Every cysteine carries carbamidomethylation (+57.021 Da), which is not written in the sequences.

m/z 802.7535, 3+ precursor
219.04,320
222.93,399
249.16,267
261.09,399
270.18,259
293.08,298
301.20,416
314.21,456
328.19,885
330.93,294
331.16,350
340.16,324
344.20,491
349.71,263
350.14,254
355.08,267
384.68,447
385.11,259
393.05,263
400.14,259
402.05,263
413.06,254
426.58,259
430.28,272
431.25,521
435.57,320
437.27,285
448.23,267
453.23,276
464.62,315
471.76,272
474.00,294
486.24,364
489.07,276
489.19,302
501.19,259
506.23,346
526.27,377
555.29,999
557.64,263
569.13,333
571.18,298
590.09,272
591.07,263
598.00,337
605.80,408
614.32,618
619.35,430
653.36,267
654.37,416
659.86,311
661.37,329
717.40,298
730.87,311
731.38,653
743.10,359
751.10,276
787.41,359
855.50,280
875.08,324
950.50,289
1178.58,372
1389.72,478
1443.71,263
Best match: DVLDYNLLAM[+15.9949]NIYPGHITLSK
Estimated confidence: about even
Lower-ranked matches: DVLDYNLLAMNIYP[+15.9949]GHITLSK [less likely]
Neutral mass: 2405.239 Da
Marked peaks, taking the likeliest candidate:
mz,ion
731.38,y19(3+)
431.25,y4-NH3
1389.72,y12
787.41,y14(2+)
730.87,y13(2+)
349.71,y6(2+)
1443.71,y13-NH3

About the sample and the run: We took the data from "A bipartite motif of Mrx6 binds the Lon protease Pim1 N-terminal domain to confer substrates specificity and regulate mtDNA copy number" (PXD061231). The origin of the sample is Saccharomyces cerevisiae. Conditions of this sample: material: mitochondria. The sample was digested using trypsin. The mass spectrometer was impact II. Note that fragments of known charge are reported as if singly charged.